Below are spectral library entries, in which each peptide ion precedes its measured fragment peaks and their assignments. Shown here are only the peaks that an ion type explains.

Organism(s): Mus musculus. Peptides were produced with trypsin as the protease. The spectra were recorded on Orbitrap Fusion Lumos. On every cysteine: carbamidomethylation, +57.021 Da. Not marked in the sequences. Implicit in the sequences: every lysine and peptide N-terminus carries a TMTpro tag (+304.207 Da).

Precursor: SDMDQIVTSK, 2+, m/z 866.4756
	244.092 / 7 internal DQ
	305.213 / 30 cleaved tag
	357.176 / 3 internal DQI
	364.250 / 6 a1+
	375.131 / 5 internal MDQ
	392.245 / 13 b1+
	451.318 / 34 y1+
	490.159 / 5 internal DMDQ
	507.272 / 48 b2+
	538.350 / 25 y2+
	638.312 / 13 b3+
	639.398 / 40 y3+
	738.466 / 29 y4+
	753.339 / 87 b4+
	851.550 / 9 y5+
	853.402 / 18 a5+
	881.397 / 100 b5+
	962.580 / 5 y6-NH3+
	966.485 / 18 a6+
	979.607 / 5 y6+
	994.481 / 45 b6+
	1093.549 / 25 b7+
	1176.588 / 7 b8-H2O+
	1194.598 / 5 b8+
How sure: 99%

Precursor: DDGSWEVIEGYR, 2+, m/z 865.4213
	136.075 / 30 Imm-Y
	158.092 / 22 y1-NH3+
	159.091 / 36 Imm-W
	175.118 / 55 y1+
	193.097 / 20 internal GY-CO
	221.092 / 8 internal GY
	305.214 / 15 cleaved tag
	316.129 / 15 internal WE
	321.155 / 14 y2-NH3+
	338.181 / 7 y2+
	378.176 / 14 y3-NH3+
	392.246 / 6 a1+
	395.203 / 100 y3+
	420.241 / 12 b1+
	460.181 / 7 internal GSWE
	507.220 / 7 y4-NH3+
	535.267 / 22 b2+
	637.329 / 9 y5+
	679.320 / 39 b4+
	736.397 / 35 y6+
	966.443 / 13 a6+
	994.440 / 22 b6+
	995.444 / 22 b6+ isotope
	1093.509 / 18 b7+
	1293.571 / 10 y11-NH3+
How sure: 99%